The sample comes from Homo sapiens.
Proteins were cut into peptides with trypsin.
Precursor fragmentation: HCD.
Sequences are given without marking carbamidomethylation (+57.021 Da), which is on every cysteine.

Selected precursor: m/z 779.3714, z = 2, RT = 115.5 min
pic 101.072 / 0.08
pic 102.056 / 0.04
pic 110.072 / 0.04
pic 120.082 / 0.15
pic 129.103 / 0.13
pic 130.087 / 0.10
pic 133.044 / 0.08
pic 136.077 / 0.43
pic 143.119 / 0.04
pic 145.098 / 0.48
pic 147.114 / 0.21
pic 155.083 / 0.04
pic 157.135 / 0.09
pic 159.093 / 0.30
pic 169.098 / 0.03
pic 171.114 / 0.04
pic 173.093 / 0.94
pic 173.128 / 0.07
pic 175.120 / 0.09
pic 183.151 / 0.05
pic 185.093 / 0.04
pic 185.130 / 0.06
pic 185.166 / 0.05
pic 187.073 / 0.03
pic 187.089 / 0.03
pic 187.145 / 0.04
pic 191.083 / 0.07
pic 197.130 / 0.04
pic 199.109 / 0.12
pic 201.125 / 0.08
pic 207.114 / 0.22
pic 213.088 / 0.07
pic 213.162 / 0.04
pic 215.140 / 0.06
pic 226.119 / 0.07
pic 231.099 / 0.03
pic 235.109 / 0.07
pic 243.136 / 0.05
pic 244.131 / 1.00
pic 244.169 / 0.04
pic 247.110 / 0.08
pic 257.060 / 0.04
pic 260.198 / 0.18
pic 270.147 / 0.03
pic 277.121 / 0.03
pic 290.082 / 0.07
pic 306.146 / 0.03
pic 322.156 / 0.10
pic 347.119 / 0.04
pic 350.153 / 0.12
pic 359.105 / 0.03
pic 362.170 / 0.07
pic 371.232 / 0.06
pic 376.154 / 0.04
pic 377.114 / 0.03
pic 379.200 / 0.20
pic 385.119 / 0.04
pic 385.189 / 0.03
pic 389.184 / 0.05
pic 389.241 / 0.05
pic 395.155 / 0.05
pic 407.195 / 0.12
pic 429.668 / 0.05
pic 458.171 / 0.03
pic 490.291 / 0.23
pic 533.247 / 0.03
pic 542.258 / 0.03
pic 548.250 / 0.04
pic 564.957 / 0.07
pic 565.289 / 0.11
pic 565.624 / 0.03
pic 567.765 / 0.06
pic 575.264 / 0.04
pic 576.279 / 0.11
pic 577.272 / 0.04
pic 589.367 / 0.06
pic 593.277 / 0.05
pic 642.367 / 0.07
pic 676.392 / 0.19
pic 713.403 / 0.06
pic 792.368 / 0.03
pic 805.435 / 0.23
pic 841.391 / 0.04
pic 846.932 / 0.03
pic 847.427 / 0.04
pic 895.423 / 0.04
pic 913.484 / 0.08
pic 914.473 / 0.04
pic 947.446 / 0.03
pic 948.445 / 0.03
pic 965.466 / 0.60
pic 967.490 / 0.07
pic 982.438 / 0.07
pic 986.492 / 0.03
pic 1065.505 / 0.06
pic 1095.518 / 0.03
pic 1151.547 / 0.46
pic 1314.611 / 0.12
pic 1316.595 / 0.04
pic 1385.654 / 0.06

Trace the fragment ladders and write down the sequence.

A precursor at m/z 779.3714 with charge 2+ means a neutral mass of 1556.728 Da.

y-ion series, C-terminus onward, starting at 19.018 (water plus a proton):
y1 147.114: +128.096 = K
y2 260.198: +113.084 = L/I
y3 389.241: +129.043 = E
y4 490.291: +101.050 = T
y6 676.392: +186.101 = a gap that fits S + V (order open)
y7 805.435: +129.043 = perhaps E
y8 965.466: +160.031 = C(+57.02)
y9 1151.547: +186.081 = W
y10 1314.611: +163.064 = Y
y11 1385.654: +71.043 = A
Last y -> MH+ (whole peptide): 172.08 = a gap that fits A + T (order open)

b series, read from the N-terminus, beginning at a proton (1.007):
b2 173.093: +172.086 = a gap that fits A + T (order open)
b3 244.131: +71.038 = A
b4 407.195: +163.064 = Y
b5 593.277: +186.082 = W

The steps fix (172.086 Da)AYWC(129.043 Da)(186.101 Da)TELK, where a mass stands for residues that they leave open. Each L may be isoleucine.

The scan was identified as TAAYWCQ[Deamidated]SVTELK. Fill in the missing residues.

Gap 172.086 -> TA (172.085)
Gap 129.043 -> Q[Deamidated] (129.043)
Gap 186.101 -> SV (186.100)
Whole peptide: calculated 1556.718 Da, measured 1556.728.

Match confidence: near certain
What each peak is: Imm-E 102.056, y1-H2O 129.103, y1-NH3 130.087, Imm-C(cam) 133.044, Imm-Y 136.077, a2 145.098, y1 147.114, b2-H2O 155.083, Imm-W 159.093, b2 173.093, VT-CO internal 173.128, VT internal 201.125, AY-CO internal 207.114, TE-H2O internal 213.088, EL-CO internal 215.140, b3-H2O 226.119, TE internal 231.099, AY internal 235.109, EL internal 243.136, b3 244.131, y2 260.198, CQ[Deamidated] internal 290.082, AAY internal 306.146, YW-CO internal 322.156, WC internal 347.119, YW internal 350.153, CQ[Deamidated]S-H2O internal 359.105, y3-H2O 371.232, CQ[Deamidated]S internal 377.114, a4 379.200, b4-H2O 389.184, y3 389.241, b4 407.195, y4 490.291, y9-NH3²⁺ 567.765, b5-H2O 575.264, y9²⁺ 576.279, b5 593.277, y6 676.392, y7 805.435, y8-NH3 948.445, y8 965.466, y9 1151.547, y10 1314.611, y11 1385.654